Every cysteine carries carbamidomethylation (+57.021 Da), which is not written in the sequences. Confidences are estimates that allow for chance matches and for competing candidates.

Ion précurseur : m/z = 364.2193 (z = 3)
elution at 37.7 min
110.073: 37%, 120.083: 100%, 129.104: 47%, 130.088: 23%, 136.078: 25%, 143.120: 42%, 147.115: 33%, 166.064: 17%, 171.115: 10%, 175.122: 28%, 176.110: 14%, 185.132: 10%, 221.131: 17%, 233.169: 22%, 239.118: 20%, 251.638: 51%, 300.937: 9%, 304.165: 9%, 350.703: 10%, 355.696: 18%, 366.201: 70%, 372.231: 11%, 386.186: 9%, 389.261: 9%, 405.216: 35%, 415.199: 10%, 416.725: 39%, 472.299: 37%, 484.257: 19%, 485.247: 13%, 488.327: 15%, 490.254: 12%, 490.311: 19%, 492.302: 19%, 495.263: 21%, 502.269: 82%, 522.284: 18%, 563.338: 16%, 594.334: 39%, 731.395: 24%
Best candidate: KFITVPTER - 99%
Modifications: none
Precursor mass error: +16.3 ppm
Share of listed intensity explained: 39%
Taxon: Brochothrix thermosphacta
Order not fixed by the main ion series: K1-I3
Peaks accounted for: Imm-F = 120.083; y4 = 502.269; y4^2 = 251.638; b4-H2O = 472.299; y3 = 405.216; y1 = 175.122; y4-H2O = 484.257; b4 = 490.311; y4-NH3 = 485.247; b3-NH3 = 372.231; b3 = 389.261; y2 = 304.165

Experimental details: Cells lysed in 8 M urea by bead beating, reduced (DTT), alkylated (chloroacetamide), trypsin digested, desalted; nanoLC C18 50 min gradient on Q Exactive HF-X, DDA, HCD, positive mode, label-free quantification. Sample details: material: bacterial cells; medium: meat simulation medium; time: exponential growth phase. Peptides were produced with trypsin as the protease. Instrument: Q Exactive HF-X; fragmentation: HCD.